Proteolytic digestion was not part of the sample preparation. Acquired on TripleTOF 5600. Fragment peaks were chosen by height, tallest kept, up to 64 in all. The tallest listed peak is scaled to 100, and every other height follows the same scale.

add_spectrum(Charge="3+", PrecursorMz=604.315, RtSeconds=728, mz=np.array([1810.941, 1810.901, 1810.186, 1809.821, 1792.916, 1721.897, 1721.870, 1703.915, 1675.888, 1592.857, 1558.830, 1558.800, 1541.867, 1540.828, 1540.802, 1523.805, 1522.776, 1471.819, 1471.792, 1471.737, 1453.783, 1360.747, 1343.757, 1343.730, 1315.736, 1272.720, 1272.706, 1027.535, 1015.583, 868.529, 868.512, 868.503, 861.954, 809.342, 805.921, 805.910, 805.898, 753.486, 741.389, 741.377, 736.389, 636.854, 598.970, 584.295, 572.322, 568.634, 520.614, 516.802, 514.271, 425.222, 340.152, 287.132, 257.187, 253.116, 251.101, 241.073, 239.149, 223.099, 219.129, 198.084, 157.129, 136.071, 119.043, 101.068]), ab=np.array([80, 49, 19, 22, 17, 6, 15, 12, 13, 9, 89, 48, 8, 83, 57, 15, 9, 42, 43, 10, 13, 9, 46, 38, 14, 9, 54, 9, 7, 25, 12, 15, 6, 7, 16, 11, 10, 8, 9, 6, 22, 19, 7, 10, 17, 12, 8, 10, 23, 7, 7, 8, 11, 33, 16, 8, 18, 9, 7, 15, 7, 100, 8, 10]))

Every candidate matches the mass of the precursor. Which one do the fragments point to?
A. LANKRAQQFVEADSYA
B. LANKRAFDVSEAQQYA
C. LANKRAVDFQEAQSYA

LANKRAVDFQEAQSYA, option C. The b and y ion matches total 6 for A, 4 for B and 13 for C.

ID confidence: 99%
Annotated peaks:
253.116,y2 +YA
340.152,y3 +S
753.486,b7
868.503,b8 +D
1015.583,b9 +F
572.322,b10(2+) +Q
1272.706,b11 +E
636.854,b11(2+)
1343.730,b12 +A
1471.792,b13 +Q
736.389,b13(2+)
1558.800,b14 +S
1721.870,b15 +Y
1453.783,b13-H2O
1540.802,b14-H2O
1703.915,b15-H2O
157.129,a2
1315.736,a12
1810.941,precursor